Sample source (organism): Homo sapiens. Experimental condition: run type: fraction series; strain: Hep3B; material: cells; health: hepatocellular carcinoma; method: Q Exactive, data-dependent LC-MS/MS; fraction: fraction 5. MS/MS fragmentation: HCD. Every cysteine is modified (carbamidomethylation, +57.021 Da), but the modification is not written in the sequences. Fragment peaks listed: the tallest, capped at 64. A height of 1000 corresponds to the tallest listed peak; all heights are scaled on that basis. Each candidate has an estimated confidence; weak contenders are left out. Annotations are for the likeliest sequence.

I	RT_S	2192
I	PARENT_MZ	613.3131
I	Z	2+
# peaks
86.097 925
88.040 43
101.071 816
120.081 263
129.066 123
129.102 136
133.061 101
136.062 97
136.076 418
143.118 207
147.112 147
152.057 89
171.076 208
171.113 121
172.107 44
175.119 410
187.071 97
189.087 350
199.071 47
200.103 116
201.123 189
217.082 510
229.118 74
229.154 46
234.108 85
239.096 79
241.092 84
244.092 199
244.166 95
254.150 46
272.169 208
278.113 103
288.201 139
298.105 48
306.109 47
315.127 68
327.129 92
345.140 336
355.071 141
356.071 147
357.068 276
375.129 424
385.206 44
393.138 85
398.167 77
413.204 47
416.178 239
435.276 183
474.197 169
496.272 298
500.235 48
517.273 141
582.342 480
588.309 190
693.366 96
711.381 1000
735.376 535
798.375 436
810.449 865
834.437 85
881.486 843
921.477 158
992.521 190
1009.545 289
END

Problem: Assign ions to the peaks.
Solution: y1 +R (175.119), y2 +I (288.201), y3 +F (435.276), y4 +F (582.342), y5 +E (711.381), y6 +V (810.449), y7 +A (881.486), y8 +Q (1009.545), b2 +TD (217.082), b3 +Q (345.140), b4 +A (416.178), y5-H2O (693.366), y8-NH3 (992.521), y8-H2O^2+ (496.272), b2-H2O (199.071), b3-H2O (327.129), b4-H2O (398.167), a2 (189.087), internal AV-CO (143.118), internal AV (171.113), internal QA-CO (172.107), internal QA (200.103), internal VE-CO (201.123), internal VE (229.118), internal DQ (244.092), internal DQA (315.127), Imm-L/I (86.097), Imm-D (88.040), Imm-Q (101.071), Imm-F (120.081)

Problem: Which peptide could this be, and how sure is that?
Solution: TDQAVEFFIR - 99%

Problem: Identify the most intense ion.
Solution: m/z 711.381: y5, the last 5 residues (EFFIR), charge 1+.

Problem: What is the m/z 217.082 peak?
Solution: The ion b2 gives the peak at m/z 217.082; it corresponds to the first 2 residues (TD), charge 1+.

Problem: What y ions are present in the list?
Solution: y1, y2, y3, y4, y5, y6, y7 and y8.

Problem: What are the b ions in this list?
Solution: b2, b3 and b4.